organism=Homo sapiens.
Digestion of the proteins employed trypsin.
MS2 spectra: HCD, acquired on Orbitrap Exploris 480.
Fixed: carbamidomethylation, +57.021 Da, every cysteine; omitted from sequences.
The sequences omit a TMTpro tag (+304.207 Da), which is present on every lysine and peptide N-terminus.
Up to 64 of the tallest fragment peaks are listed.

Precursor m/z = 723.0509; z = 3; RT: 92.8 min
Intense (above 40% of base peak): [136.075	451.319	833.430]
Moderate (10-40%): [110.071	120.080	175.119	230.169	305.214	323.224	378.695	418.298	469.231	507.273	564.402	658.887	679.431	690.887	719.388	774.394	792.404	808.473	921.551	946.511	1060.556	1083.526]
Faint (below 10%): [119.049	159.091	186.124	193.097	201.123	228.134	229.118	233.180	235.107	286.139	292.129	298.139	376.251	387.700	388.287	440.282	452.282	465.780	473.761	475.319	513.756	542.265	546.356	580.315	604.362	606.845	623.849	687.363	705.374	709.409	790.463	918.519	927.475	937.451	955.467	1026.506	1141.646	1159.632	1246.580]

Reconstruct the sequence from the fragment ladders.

With m/z 723.0509 and charge 3+, the precursor has a neutral mass of 2166.131 Da.

Stepping through the y ions from the C-terminus, beginning from water plus a proton (19.018):
y1 451.319: +432.301 = K(+304.21)
y2 564.402: +113.083 = L/I
y3 679.431: +115.029 = D
y4 808.473: +129.042 = E
y5 921.551: +113.078 = L/I
y7 1141.646: +220.095 = a mass that would fit G + Y
Gap between the last y ion and the whole peptide (MH+): 1025.49 = residues not identified by this step

b ladder (N-terminus first), start = proton (1.007):
b2 507.273: +506.266 = a mass that would fit A + M, or D + S, after taking off the terminal +304.21
b4 705.374: +198.101 = a mass that would fit P + T
b5 792.404: +87.030 = S
b6 955.467: +163.063 = Y
b7 1026.506: +71.039 = A
b8 1083.526: +57.020 = G
b9 1246.580: +163.054 = Y

From these steps alone: <506.266><198.101>SYAGYLEDLK. L stands for leucine or isoleucine, which have the same mass.

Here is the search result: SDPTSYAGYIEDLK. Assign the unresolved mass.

506.266 = [+304.2071]-SD (calculated 506.266)
198.101 = PT (calculated 198.100)
Its calculated mass is 2166.134 Da, and the precursor gives 2166.131.

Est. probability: 99%
Fragment annotation:
| m/z | ion |
|---|---|
| 136.075 | immonium Y |
| 201.123 | int. DL-CO |
| 229.118 | int. DL |
| 235.107 | int. YA |
| 286.139 | int. PTS |
| 292.129 | int. YAG |
| 305.214 | whole tag |
| 451.319 | y1 |
| 507.273 | b2 |
| 564.402 | y2 |
| 606.845 | y8 2+ |
| 679.431 | y3 |
| 687.363 | b4-H2O |
| 705.374 | b4 |
| 774.394 | b5-H2O |
| 790.463 | y4-H2O |
| 792.404 | b5 |
| 808.473 | y4 |
| 921.551 | y5 |
| 927.475 | a6 |
| 937.451 | b6-H2O |
| 955.467 | b6 |
| 1026.506 | b7 |
| 1083.526 | b8 |
| 1141.646 | y7 |
| 1246.580 | b9 |